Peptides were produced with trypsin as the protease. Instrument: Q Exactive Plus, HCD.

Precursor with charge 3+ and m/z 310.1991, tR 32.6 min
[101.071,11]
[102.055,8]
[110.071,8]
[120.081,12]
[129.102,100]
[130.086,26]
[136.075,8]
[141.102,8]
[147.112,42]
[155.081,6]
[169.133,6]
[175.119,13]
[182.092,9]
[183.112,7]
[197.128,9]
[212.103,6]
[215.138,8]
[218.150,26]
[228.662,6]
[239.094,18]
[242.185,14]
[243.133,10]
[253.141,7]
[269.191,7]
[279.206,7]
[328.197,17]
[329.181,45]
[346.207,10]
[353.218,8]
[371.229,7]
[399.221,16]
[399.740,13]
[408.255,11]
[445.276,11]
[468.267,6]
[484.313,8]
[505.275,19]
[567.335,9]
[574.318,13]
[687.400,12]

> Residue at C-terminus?
Lysine (K).

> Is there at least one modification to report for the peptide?
No, none to report.

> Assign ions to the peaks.
101.071  imm Q
102.055  imm E
129.102  y1-H2O
130.086  y1-NH3
147.112  y1
169.133  b3-H2O++
215.138  int. LE-CO
218.150  y2
242.185  b2
243.133  int. LE
328.197  y3-H2O
329.181  y3-NH3
346.207  y3
353.218  int. KLE-H2O
371.229  int. KLE
399.740  y7-NH3++
408.255  y7++
445.276  y4
484.313  b4
574.318  y5
687.400  y6

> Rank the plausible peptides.
LKLEVQAK (prob. 99%)

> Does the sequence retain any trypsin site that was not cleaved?
1, on the C-terminal side of K2.

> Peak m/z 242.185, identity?
The peak at m/z 242.185 belongs to b2, i.e. the first 2 residues (LK), charge 1+.

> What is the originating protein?
glycine--tRNA ligase (AXG93_2852s1130, A0A176WKK4), residues 52 to 59.